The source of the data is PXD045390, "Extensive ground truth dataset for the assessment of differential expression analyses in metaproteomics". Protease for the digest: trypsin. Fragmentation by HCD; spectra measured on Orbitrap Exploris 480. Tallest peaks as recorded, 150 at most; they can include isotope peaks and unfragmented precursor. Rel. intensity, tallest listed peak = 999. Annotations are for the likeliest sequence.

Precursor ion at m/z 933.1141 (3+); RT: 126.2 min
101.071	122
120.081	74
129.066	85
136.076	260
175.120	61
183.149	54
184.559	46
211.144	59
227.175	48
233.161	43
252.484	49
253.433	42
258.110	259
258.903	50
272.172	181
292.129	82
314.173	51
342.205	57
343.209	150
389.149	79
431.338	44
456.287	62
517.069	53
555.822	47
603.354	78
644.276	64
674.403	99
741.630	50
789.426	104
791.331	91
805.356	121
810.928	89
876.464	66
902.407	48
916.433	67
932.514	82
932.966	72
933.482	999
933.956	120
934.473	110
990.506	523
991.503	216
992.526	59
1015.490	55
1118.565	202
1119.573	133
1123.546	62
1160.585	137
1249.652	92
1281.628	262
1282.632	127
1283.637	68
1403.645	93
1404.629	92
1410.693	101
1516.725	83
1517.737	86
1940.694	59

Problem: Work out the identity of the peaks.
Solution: 101.071 is a2 | 120.081 is imm(F) | 129.066 is b2 | 136.076 is imm(Y) | 175.120 is y1 | 183.149 is internal PL-CO | 211.144 is internal PL | 227.175 is internal LI | 258.110 is b3 | 272.172 is y2 | 292.129 is internal YQ | 343.209 is y3 | 389.149 is b4 | 456.287 is y4 | 603.354 is y5 | 644.276 is b7 | 674.403 is y6 | 789.426 is y7 | 791.331 is b8 | 876.464 is y8 | 990.506 is y10 | 991.503 is y10 M+1 | 1118.565 is y11 | 1119.573 is y11 M+1 | 1281.628 is y12 | 1282.632 is y12 M+1 | 1283.637 is y12 M+2 | 1403.645 is b13 | 1516.725 is b14 | 1517.737 is b14 M+1

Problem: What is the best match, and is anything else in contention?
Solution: GAEMPASFWTDPLIYQGGSDAFLAPR
Confidence: 0.99

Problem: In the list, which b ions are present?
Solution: b2, b3, b4, b7, b8, b13 and b14.

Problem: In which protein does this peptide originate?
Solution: Hydrolase (RL1865, Q1MI51, Rhizobium johnstonii), residues 99 to 124 (shared; other genes: 14).